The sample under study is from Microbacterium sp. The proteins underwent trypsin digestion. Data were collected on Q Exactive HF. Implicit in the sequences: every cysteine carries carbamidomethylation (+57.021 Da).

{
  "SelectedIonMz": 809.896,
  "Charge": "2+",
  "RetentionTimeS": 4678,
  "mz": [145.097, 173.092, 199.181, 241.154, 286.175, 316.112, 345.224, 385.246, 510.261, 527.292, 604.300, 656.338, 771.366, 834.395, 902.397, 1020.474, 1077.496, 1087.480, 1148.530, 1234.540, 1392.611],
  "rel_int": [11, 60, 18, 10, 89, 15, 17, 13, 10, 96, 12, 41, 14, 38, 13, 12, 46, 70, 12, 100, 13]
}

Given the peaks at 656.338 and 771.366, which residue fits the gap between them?
The gap equals 115.028 and corresponds to aspartate (D), which has a residue mass of 115.027.

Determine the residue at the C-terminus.
Arginine [R].

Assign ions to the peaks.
[(527.29, "y5"), (656.34, "y6"), (771.37, "y7"), (902.40, "y8"), (1087.48, "y10"), (1234.54, "y11"), (173.09, "b2"), (286.18, "b3"), (385.25, "b4"), (510.26, "y5-NH3"), (145.10, "a2")]

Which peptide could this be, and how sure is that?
{"TALVFGQMDEPPGTR": "very strong, 99%"}
Another precursor seems to contribute: LLDEAGWTEGSDGIR (2+, m/z 809.89): y3 345.22, y6 604.30, y8 834.40, y9 1020.47, y10 1077.50, y11 1148.53